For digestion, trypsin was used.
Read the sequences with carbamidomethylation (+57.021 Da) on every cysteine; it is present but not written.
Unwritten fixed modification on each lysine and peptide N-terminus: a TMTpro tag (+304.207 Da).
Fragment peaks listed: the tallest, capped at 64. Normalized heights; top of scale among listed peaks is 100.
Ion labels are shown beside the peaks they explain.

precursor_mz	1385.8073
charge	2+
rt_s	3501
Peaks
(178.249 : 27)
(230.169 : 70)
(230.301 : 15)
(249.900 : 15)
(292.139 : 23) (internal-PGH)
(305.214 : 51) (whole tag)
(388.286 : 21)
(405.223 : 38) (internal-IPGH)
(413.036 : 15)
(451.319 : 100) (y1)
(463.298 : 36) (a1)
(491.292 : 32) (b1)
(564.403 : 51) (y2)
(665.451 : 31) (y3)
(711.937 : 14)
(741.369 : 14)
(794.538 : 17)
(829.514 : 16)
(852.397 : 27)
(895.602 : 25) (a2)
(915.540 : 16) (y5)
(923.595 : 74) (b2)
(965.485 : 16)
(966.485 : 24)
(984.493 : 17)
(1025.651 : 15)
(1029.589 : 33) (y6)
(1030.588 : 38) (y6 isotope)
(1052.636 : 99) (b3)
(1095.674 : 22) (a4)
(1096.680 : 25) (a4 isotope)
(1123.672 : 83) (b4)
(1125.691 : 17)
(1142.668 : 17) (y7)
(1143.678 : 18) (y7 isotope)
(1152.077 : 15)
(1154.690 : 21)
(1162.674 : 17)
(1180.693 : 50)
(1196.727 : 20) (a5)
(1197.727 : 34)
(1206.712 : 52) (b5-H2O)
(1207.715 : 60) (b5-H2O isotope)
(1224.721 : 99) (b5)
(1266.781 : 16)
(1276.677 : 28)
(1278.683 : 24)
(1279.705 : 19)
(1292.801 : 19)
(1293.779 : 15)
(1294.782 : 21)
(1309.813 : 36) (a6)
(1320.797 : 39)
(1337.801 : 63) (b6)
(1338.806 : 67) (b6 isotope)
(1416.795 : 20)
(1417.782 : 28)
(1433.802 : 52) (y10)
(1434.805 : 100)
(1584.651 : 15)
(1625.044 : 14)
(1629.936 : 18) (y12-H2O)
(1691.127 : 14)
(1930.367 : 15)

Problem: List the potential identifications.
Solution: {"WKEATIPGHLNSYTIK": 0.99}

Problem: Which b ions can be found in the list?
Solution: b1, b2, b3, b4, b5 and b6.